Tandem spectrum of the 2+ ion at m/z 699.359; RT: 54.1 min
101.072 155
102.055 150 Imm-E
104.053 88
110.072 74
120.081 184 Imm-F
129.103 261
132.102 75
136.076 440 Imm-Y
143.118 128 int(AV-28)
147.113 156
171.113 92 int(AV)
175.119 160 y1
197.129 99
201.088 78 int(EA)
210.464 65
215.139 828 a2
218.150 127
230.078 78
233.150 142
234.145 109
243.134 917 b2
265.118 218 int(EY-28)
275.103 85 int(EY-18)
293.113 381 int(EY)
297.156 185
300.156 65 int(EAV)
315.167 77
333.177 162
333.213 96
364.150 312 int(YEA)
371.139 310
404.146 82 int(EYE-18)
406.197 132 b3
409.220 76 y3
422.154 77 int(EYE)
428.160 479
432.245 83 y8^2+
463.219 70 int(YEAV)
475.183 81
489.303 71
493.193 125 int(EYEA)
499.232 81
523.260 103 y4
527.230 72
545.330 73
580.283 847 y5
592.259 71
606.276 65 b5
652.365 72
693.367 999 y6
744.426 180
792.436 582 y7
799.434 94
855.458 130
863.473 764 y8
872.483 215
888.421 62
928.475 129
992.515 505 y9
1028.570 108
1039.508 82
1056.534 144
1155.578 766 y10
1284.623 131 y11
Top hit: IEYEAVIGNSFR
Confidence: 0.99
Mods: none | Calculated monoisotopic mass: 1396.6987 Da | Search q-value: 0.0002 | Protein match: Plasminogen-like (LOC116303098, A0A6P8ING9) | Order not fixed by the main ion series: S10-F11

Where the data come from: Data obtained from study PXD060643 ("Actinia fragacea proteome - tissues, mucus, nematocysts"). Origin (species): Actinia fragacea. Sample conditions: extract: SDT buffer protein extract, trypsin digest. The protease here was trypsin. Acquisition details: instrument Q Exactive HF, fragmentation HCD.